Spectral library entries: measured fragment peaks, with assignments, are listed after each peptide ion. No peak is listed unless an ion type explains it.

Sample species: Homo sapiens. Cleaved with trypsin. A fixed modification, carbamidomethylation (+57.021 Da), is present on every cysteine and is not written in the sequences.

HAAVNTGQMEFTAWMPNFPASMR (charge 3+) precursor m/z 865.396
141.103; 6 PA-CO internal
159.092; 34 imm W
169.097; 7 PA internal
175.119; 14 y1
212.103; 6 PN internal
261.090; 4 ME internal
561.282; 14 y5
708.350; 7 y6
779.382; 21 b8
822.397; 6 y7
902.421; 5 y8-NH3
910.422; 7 b9
919.446; 100 y8
1039.469; 23 b10
1050.482; 15 y9
1186.530; 5 b11
1236.576; 24 y10
1269.563; 6 b12-H2O
1287.591; 7 b12
1307.616; 7 y11
1340.603; 4 b13-H2O
1358.617; 19 b13
1408.665; 4 y12
ID confidence: 0.99